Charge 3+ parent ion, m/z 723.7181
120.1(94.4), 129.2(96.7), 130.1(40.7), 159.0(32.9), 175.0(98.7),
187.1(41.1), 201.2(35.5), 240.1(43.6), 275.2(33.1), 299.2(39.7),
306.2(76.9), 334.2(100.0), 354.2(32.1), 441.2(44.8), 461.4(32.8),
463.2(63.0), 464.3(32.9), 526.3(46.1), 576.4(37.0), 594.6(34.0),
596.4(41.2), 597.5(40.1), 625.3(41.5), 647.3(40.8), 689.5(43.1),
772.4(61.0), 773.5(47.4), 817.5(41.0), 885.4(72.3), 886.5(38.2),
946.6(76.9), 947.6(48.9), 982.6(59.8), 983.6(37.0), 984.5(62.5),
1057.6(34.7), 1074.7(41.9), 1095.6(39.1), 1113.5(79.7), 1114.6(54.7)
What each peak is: y2 at 275.2 | y4 at 461.4 | y5 at 576.4 | y6 at 689.5 | y7 at 817.5 | y8 at 946.6 | y9 at 1074.7 | y10^2+ at 594.6 | b2 at 240.1 | b5 at 526.3 | b6 at 625.3 | b9 at 982.6 | b10 at 1095.6 | y1-H2O at 129.2 | a3 at 299.2 | y8 iso1 at 947.6 | b9 iso1 at 983.6
Top candidate: [Gln->pyro-Glu]-QKSAQVVEELQEQLDSVKK
Confidence in the match: 99%
Modifications: cyclisation to pyroglutamate on the N-terminus | Formula: C93H157N25O34 | Theoretical neutral mass: 2168.1325 Da | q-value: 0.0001 | From protein: Uncharacterized protein (A0A913XA20) | Residues: 1195-1213 | Precursor neutral mass: 2168.132 Da | Order not shown by the fragments: Q1-K2, S3-Q5, V7-E9, S16-V17

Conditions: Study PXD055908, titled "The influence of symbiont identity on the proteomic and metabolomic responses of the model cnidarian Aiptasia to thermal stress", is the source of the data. The biological material was derived from Exaiptasia diaphana. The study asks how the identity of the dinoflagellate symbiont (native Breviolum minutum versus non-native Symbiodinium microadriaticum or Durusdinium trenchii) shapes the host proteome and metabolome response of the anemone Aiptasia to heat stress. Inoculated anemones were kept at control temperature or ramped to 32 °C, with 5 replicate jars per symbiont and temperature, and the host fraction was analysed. Sample conditions: material: host tissue fraction (symbionts removed). The peptides result from digestion with trypsin. Setup: Orbitrap Fusion Lumos, HCD. Fragment m/z values are accurate only to about 0.5.